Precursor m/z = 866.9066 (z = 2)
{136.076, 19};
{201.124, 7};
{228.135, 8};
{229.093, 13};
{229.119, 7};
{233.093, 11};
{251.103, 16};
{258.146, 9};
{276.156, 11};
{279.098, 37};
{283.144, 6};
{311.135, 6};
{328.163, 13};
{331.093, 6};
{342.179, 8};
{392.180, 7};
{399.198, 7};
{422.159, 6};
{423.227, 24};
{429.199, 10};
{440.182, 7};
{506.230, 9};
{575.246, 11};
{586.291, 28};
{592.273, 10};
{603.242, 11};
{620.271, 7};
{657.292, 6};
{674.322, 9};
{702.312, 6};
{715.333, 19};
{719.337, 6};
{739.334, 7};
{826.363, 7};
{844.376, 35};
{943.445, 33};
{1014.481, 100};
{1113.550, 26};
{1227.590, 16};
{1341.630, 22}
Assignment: YDINNVAVEEYFEK (very high, 99%)
Theoretical neutral mass: 1731.7992 Da
Share of listed intensity explained: 90%
Cleavages seen: 11 of 13
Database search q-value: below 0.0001
Organism: Caenorhabditis elegans
Observed mass: 1731.799 Da
Assigned peaks:
y2: 276.156
y3: 423.227
y4: 586.291
y5: 715.333
y6: 844.376
y7: 943.445
y8: 1014.481
y9: 1113.550
y10: 1227.590
y11: 1341.630
b2: 279.098
b3: 392.180
b4: 506.230
b5: 620.271
b6: 719.337
y2-H2O: 258.146
y6-H2O: 826.363
b5-NH3: 603.242
b6-NH3: 702.312
a2: 251.103
a5: 592.273
DI-CO internal: 201.124
IN internal: 228.135
NN internal: 229.093
DI internal: 229.119
NNV internal: 328.163
INN internal: 342.179
NNVA internal: 399.198
EEY internal: 422.159
AVEE internal: 429.199
EYF internal: 440.182
immonium Y: 136.076

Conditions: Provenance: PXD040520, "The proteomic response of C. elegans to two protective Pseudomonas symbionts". Species sampled: Caenorhabditis elegans. Sample conditions: material: whole body; genotype: wild type; treatment: Pseudomonas lurida MYb11; time: 12 h post L4 (young adult); medium: peptone-free medium plates. The digesting enzyme was trypsin. Spectra were acquired by HCD fragmentation; the instrument was Orbitrap Fusion Lumos.